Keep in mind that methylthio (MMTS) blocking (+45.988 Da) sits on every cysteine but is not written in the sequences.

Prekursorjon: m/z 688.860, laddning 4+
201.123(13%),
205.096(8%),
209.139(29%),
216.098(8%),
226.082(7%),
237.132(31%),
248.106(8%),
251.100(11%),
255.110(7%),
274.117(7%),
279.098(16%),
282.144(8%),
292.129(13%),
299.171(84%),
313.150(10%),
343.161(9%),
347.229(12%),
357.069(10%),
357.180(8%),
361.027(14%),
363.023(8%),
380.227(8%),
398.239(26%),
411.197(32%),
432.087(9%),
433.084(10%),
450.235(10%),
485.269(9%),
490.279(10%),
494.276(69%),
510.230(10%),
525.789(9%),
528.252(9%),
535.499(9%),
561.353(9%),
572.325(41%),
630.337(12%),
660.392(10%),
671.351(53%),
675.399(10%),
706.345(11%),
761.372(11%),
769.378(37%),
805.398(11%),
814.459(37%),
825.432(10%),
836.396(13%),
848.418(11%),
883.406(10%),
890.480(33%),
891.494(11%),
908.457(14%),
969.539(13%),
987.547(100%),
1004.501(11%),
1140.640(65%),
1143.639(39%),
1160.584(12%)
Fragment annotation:
  347.229 y3
  561.353 y5
  675.399 y6
  890.480 y8
  987.547 y9
  494.276 y9++
  490.279 b4
  848.418 b7
  1160.584 b10
  630.337 b11++
  769.378 b13++
  969.539 y9-H2O
  485.269 y9-H2O++
  237.132 b4-NH3++
  299.171 int AQV
  313.150 int PSQ
  343.161 int QVD
Proposed sequence: RGIYKDDIAQVDYVEPSQNTISLK
Estimated confidence: fairly confident, 90%
Other contenders: none close
Modifications: none; Formula: C121H194N32O41; Theoretical neutral mass: 2751.4079 Da; Matched intensity: 42%; Cleavages seen: 10 of 23; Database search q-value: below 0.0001; From protein: Transcription elongation factor SPT5 (SUPT5H, O00267); Protein's organism: Homo sapiens; Measured neutral mass: 2751.411 Da; Order not fixed by the main ion series: R1-Y4, K5-D7, I8-Q10, D12-Y13, V14-E15, S17-Q18, T20-I21, S22-K24

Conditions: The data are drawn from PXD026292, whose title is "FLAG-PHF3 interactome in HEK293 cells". Taxon: Homo sapiens. Sample details: strain: HEK293T; material: cells (anti-FLAG immunoprecipitate); time: 48 h after transfection; extract: glycine eluate, trypsin digest. Cleaved with trypsin. Fragmentation by HCD; spectra measured on Q Exactive.